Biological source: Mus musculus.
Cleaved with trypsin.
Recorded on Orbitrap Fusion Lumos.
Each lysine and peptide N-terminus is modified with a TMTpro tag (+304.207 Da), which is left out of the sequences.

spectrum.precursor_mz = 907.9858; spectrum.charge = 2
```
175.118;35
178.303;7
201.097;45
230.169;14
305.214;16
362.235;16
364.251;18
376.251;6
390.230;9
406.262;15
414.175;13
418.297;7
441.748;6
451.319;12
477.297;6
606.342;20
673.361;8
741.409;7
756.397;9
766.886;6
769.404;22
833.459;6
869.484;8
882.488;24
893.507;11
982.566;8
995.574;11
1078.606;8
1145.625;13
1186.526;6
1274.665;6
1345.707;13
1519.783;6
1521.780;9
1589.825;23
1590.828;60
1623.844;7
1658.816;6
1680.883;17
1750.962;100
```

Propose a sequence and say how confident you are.
TAEYILM[Oxidation]LQQER (prob. 0.99)

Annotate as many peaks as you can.
175.12 y1, 673.36 y5, 406.26 b1, 477.30 b2, 606.34 b3, 769.40 b4, 882.49 b5, 995.57 b6, 756.40 y6-CH4SO, 869.48 y7-CH4SO, 982.57 y8-CH4SO, 1145.63 y9-CH4SO, 1274.67 y10-CH4SO, 1345.71 y11-CH4SO, 1078.61 b7-CH4SO, 741.41 a4, 305.21 cleaved tag

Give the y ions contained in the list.
y1 and y5.

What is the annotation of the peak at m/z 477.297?
The peak at m/z 477.297 is b2: the first 2 residues (TA), charge 1+.

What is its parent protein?
Carbohydrate-responsive element-binding protein (Mlxipl, Q99MZ3), residues 708 to 719.